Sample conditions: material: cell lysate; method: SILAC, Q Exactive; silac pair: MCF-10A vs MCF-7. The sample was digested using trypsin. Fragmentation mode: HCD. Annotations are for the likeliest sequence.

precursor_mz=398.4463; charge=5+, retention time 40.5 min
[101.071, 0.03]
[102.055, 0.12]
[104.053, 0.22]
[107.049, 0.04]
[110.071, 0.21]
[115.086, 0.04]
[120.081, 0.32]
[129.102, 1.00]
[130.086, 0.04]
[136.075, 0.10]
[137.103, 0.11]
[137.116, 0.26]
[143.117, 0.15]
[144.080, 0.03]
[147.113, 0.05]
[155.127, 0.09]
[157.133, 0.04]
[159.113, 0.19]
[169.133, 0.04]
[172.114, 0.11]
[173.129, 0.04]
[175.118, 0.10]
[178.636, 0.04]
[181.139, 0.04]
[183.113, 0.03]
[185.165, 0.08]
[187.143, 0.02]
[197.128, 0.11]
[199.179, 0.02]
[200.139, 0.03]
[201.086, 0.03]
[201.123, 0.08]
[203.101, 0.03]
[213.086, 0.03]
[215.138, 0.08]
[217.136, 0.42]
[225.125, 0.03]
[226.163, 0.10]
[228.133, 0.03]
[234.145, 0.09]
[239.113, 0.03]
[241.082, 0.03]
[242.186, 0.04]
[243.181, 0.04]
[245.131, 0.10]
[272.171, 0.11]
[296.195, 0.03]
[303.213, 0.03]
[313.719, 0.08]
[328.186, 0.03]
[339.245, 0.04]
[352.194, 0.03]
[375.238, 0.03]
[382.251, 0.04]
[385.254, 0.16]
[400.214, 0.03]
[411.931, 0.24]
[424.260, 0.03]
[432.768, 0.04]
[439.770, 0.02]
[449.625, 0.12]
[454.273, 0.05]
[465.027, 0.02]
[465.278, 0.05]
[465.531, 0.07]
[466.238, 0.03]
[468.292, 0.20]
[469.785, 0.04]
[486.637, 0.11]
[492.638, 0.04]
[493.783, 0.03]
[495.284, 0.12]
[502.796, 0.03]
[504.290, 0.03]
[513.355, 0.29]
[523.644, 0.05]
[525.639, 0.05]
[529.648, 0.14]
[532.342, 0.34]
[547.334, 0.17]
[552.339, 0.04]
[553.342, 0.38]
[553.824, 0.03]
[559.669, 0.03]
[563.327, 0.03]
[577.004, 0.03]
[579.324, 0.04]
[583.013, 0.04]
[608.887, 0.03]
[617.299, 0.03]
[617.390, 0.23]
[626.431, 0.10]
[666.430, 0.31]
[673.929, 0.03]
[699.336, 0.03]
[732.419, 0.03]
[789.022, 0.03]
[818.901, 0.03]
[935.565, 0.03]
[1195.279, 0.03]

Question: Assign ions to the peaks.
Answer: 175.118 -> y1; 272.171 -> y2; 385.254 -> y3; 513.355 -> y4; 626.431 -> y5; 313.719 -> y5++; 382.251 -> y6++; 432.768 -> y7++; 935.565 -> y8; 468.292 -> y8++; 532.342 -> y9++; 617.390 -> y11++; 411.931 -> y11+++; 673.929 -> y12++; 449.625 -> y12+++; 492.638 -> y13+++; 583.013 -> y16+++; 242.186 -> b2; 424.260 -> y7-NH3++; 608.887 -> y11-NH3++; 296.195 -> b3-NH3; 495.284 -> b5-H2O; 553.824 -> b11-H2O++; 352.194 -> int THI; 102.055 -> E immonium; 110.071 -> H immonium

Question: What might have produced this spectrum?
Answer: LKAAEEIGIKATHIKLPR - very strong

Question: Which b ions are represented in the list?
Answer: b2.

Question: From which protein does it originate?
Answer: C-1-tetrahydrofolate synthase, cytoplasmic (MTHFD1, P11586), residues 57 to 74.